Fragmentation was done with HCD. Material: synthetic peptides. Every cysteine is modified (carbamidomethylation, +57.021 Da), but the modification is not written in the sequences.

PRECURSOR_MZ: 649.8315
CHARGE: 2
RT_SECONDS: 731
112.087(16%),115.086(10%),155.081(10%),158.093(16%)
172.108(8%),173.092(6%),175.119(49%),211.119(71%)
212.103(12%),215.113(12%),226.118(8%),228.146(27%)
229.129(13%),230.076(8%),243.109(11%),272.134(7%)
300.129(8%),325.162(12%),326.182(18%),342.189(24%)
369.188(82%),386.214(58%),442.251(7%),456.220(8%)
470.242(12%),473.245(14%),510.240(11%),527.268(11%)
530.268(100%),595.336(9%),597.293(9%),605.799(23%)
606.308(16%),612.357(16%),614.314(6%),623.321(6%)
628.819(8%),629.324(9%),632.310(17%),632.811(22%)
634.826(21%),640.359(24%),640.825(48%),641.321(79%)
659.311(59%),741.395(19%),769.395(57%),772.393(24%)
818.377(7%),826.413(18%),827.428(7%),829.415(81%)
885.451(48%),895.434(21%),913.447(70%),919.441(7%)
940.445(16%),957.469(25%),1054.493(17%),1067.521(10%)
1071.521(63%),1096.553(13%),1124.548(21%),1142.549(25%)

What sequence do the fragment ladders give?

Neutral precursor mass: 1297.648 Da, from m/z 649.8315 at charge 2+.

y series read C-terminus first; origin at water plus a proton (19.018):
y1 175.119: +156.101 = R
y? 386.214: +211.095 = possibly N + P (order not shown)
y? 473.245: +87.031 = S
y? 530.268: +57.023 = G
y? 659.311: +129.043 = E
y? 772.393: +113.082 = L/I
y? 829.415: +57.022 = G
y? 957.469: +128.054 = Q
y? 1071.521: +114.052 = N
Subtract the last y ion from the whole peptide (MH+): 227.13 = possibly A + R, or L/I + N, or Q + V (order not shown)

Reading the b ions from the N-terminus, with a proton (1.007) as the start:
b2 228.146: +227.139 = possibly A + R, or L/I + N, or Q + V (order not shown)
b3 342.189: +114.043 = N
b4 470.242: +128.053 = Q
b5 527.268: +57.026 = G
b6 640.359: +113.091 = L/I
b7 769.395: +129.036 = E
b8 826.413: +57.018 = G
b9 913.447: +87.034 = S
b11 1067.521: +154.074 = possibly G + P (order not shown)
b12 1124.548: +57.027 = G
MH+ less water exceeds the last b ion by 156.10, corresponding to R

Putting the steps together: [227.139]NQGLEGS[154.074]GR. This is not a full sequence. I and L are not distinguished.

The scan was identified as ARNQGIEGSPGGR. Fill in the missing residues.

The gap of 227.139 is AR, calculated 227.138.
The gap of 154.074 is PG, calculated 154.074.
The peptide's calculated mass is 1297.649 Da.

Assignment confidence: 99%
Assigned peaks:
| m/z | ion |
|---|---|
| 112.09 | immonium R-NH3 |
| 155.08 | internal PG |
| 158.09 | y1-NH3 |
| 175.12 | y1 |
| 211.12 | b2-NH3 |
| 212.10 | internal PGG |
| 215.11 | y2-NH3 |
| 228.15 | b2 |
| 243.11 | internal NQ |
| 272.13 | y3-NH3 |
| 300.13 | internal NQG |
| 325.16 | b3-NH3 |
| 342.19 | b3 |
| 369.19 | y4-NH3 |
| 386.21 | y4 |
| 442.25 | a4 |
| 456.22 | y5-NH3 |
| 470.24 | b4 |
| 473.25 | y5 |
| 510.24 | b5-NH3 |
| 527.27 | b5 |
| 530.27 | y6 |
| 605.80 | y12-NH3++ |
| 612.36 | a6 |
| 614.31 | y12++ |
| 623.32 | b6-NH3 |
| 640.36 | b6 |
| 640.83 | prec-H2O++ |
| 641.32 | prec-NH3++ |
| 659.31 | y7 |
| 741.40 | a7 |
| 769.40 | b7 |
| 772.39 | y8 |
| 826.41 | b8 |
| 829.42 | y9 |
| 885.45 | a9 |
| 895.43 | b9-H2O |
| 913.45 | b9 |
| 940.45 | y10-NH3 |
| 957.47 | y10 |
| 1054.49 | y11-NH3 |
| 1067.52 | b11 |
| 1071.52 | y11 |
| 1096.55 | a12 |
| 1124.55 | b12 |